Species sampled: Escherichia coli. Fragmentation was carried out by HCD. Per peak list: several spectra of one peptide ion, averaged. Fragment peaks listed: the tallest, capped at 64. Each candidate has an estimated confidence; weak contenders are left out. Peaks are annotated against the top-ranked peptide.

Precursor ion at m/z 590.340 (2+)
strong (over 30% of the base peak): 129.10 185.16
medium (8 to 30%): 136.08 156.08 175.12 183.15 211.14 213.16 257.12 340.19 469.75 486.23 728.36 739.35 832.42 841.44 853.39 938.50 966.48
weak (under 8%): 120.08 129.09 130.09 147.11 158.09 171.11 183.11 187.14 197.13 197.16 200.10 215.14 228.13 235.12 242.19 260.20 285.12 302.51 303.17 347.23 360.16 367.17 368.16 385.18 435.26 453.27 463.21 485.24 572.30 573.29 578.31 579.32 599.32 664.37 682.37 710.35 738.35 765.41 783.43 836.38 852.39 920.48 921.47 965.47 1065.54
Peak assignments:
* 156.08 = y1 +H
* 257.12 = y2 +T
* 385.18 = y3 +Q
* 486.23 = y4 +T
* 599.32 = y5 +L
* 728.36 = y6 +E
* 841.44 = y7 +L
* 938.50 = y8 +P
* 469.75 = y8²⁺
* 242.19 = b2 +LK
* 367.17 = y3-H2O
* 368.16 = y3-NH3
* 710.35 = y6-H2O
* 920.48 = y8-H2O
* 921.47 = y8-NH3
* 340.19 = internal-PLE
* 453.27 = internal-PLEL
* 682.37 = internal-PLELTQ
Sequences that fit:
  LKPLELTQTH [confident]
Formula: C53H90N14O16
Intensity explained: 26%
Organism: Escherichia coli
Order not shown by the fragments: L1-K2